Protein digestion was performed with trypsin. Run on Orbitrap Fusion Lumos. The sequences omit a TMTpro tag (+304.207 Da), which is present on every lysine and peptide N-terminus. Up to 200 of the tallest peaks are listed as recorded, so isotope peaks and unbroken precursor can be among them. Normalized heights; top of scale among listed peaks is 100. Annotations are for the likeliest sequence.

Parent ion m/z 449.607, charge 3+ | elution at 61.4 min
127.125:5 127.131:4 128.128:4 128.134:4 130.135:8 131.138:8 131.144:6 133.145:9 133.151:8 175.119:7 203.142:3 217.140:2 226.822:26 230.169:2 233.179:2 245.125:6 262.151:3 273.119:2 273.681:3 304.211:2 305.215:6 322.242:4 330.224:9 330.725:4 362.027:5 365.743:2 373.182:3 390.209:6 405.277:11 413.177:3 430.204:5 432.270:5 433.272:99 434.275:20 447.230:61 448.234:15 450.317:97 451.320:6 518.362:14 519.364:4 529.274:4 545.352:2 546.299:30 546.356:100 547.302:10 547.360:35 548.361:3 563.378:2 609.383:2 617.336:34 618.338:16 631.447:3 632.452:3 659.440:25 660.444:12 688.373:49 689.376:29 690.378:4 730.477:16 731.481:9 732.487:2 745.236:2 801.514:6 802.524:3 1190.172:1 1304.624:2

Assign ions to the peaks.
y1 +R 175.119
y2 +S 262.151
y3 +Q 390.209
y4 +G 447.230
y5 +V 546.299
y6 +A 617.336
y7 +A 688.373
b1 +Q 433.272
b2 +L 546.356
b3 +L 659.440
b4 +A 730.477
b5 +A 801.514
y2-NH3 245.125
y3-NH3 373.182
y4-NH3 430.204
y5-NH3 529.274
a1 405.277
a2 518.362
a3 631.447
int. GQS 273.119
intact tag 305.215
tag reporter 127.125
tag reporter 127.131
tag reporter 128.128
tag reporter 128.134
tag reporter 130.135
tag reporter 131.138
tag reporter 131.144
tag reporter 133.145
tag reporter 133.151
b1 iso1 434.275
y4 iso1 448.234
a2 iso1 519.364
y5 iso1 547.302
b2 iso1 547.360
b2 iso2 548.361
y6 iso1 618.338
b3 iso1 660.444
y7 iso1 689.376
y7 iso2 690.378
b4 iso1 731.481
b4 iso2 732.487
b5 iso1 802.524

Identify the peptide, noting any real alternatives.
1. QLLAAVGQSR	99%

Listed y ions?
y1, y2, y3, y4, y5, y6 and y7.